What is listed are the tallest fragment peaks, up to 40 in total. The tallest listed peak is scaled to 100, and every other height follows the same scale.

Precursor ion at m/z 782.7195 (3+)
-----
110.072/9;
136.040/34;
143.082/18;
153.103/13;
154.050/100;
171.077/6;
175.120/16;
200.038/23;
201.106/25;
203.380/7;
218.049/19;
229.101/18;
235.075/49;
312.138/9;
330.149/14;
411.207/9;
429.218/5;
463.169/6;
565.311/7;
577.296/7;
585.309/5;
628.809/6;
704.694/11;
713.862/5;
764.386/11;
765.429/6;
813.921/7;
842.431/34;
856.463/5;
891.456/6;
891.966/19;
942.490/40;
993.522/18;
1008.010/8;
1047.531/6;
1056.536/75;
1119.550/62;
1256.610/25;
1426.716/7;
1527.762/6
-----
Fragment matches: 175.120: y_1; 577.296: y_5; 891.456: y_8; 1119.550: y_10; 1256.610: y_11; 628.809: y_11++; 1426.716: y_13; 713.862: y_13++; 1527.762: y_14; 764.386: y_14++; 813.921: y_15++; 842.431: y_16++; 891.966: y_17++; 942.490: y_18++; 1008.010: y_19++; 1056.536: y_20++; 704.694: y_20+++; 235.075: b_2; 463.169: b_4; 1047.531: y_20-H2O++; 171.077: b_2-CH4SO; 201.106: int. PM-CO; 229.101: int. PM; 312.138: int. PMT-H2O; 330.149: int. PMT; 429.218: int. PMTV; 585.309: int. PMTVGV; 110.072: Imm-H
Proposed peptide: SM[+15.9949]PMTVGVTGIHPMNSISSLDR
How sure: 0.99
Modified residues: oxidation on M2 | Elemental formula: C97H164N28O33S3 | Theoretical neutral mass: 2345.1178 Da | Explained intensity: 66% | Source protein: Autism susceptibility gene 2 protein (AUTS2, Q8WXX7) | Species: Homo sapiens | Measured neutral mass: 2345.137 Da | Order taken from the database: S1-M2, G10-I11, P13-M14, N15-I17, S18-D21

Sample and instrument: The specimen is from Homo sapiens. Experimental condition: strain: U2OS; material: cells; method: Q Exactive HF; fraction: F3. Fragment ions were generated by HCD.